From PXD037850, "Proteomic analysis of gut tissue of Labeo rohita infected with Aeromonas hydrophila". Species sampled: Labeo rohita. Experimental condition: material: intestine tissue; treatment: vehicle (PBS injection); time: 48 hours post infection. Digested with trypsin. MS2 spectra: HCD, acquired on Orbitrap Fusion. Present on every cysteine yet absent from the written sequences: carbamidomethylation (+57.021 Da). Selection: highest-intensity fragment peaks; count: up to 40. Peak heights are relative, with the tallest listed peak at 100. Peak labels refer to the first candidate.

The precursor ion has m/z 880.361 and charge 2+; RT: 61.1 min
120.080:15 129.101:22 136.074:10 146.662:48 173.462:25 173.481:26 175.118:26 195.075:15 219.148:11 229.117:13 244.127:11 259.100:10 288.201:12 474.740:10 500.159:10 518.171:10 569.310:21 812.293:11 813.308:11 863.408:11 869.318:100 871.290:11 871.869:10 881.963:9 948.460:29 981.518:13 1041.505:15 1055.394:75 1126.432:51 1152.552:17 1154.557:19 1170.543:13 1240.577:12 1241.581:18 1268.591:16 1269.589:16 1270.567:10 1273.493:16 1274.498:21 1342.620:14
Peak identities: y1 175.118, y6 812.293, y7 869.318, y8 1055.394, y9 1126.432, y10 1273.493, b2 229.117, internal SGN 259.100, imm(F) 120.080, y10 13C 1274.498
Likeliest peptide: LDSGNFAWGSECCTR
Confidence: 99%
Competing matches: n/a
Formula: C72H106N22O26S2 | Monoisotopic mass: 1758.7090 Da | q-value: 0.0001 | Neutral mass: 1758.707 Da